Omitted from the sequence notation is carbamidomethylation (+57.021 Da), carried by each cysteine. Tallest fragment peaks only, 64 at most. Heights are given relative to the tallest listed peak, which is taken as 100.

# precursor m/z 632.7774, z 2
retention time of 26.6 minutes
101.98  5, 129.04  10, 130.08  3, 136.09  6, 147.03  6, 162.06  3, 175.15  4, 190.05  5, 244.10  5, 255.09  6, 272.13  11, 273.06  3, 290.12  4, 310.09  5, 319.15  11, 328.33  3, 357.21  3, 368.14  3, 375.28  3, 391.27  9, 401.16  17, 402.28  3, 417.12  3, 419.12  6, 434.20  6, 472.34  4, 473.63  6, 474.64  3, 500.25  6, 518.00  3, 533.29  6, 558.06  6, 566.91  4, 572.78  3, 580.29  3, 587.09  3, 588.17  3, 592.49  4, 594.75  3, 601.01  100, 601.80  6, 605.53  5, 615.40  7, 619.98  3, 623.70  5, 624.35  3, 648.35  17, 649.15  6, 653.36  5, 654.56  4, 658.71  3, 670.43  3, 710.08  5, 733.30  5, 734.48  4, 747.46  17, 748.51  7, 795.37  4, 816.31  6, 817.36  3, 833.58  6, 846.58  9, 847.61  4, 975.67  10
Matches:
1. ECEVVDVDSGR (99%)
Mods: only the fixed ones
Monoisotopic mass: 1263.5401 Da
Precursor mass error: +0.1 ppm
Bonds covered: 8 of 10
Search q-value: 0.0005
From protein: RNA recognition motif 2 protein (TGME49_313910, S8EXT8)
Residues: 181-191
Protein's organism: Toxoplasma gondii
Neutral mass: 1263.540 Da
Residues the ladder does not order: E1-C2, S9-G10
Explained peaks: 175.15 = y1, 319.15 = y3, 434.20 = y4, 533.29 = y5, 648.35 = y6, 747.46 = y7, 846.58 = y8, 975.67 = y9, 290.12 = b2, 419.12 = b3, 272.13 = b2-18, 401.16 = b3-18, 500.25 = b4-18, 391.27 = a3, 402.28 = b3-18 isotope, 649.15 = y6 isotope, 748.51 = y7 isotope, 847.61 = y8 isotope

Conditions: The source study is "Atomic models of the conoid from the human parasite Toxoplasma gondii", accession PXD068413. Species: Toxoplasma gondii. Digestion: trypsin. Measured on Orbitrap Eclipse. The fragment scans are low resolution (about ±0.5 m/z).